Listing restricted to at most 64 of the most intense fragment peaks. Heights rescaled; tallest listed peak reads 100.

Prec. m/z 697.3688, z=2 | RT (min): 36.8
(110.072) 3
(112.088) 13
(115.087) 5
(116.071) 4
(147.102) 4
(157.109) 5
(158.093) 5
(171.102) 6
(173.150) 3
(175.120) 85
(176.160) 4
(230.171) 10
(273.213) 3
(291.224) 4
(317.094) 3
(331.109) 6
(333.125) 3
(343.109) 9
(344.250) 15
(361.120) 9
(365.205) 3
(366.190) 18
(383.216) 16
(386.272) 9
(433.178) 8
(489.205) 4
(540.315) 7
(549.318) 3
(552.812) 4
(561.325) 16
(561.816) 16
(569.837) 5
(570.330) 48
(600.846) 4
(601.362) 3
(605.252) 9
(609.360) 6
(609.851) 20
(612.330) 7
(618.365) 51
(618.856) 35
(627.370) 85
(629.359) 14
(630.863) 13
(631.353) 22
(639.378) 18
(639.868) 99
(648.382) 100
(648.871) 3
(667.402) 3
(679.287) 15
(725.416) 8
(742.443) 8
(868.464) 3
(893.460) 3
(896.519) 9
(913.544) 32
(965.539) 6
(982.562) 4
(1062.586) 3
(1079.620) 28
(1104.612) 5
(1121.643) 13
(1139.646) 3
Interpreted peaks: 112.088 = imm. R-NH3, 157.109 = y1-H2O, 158.093 = y1-NH3, 175.120 = y1, 230.171 = tag ion, 386.272 = b1, 561.325 = b9-H3PO4^2, 601.362 = a4, 612.330 = b4-NH3, 629.359 = b4, 648.382 = p-H3PO4^2, 667.402 = y6-H3PO4, 725.416 = b5-NH3, 742.443 = b5, 896.519 = b7, 965.539 = b8-H3PO4, 1121.643 = b9-H3PO4
ID: (tmt)-RGGELPGS(ph)RR [99%]
Elemental formula: C51[13C]4H98N20[15N]O19P; Precursor mass error: +2.9 ppm; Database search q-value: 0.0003; Precursor neutral mass: 1392.723 Da; Order not shown by the fragments: G2-E4, P6-G7, S8-R9

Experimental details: Derived from Mus musculus. Recorded for this sample: method: TMT labelled, phosphopeptide enrichment, LC-MS/MS. For digestion, trypsin was used. Fragmentation was carried out by HCD.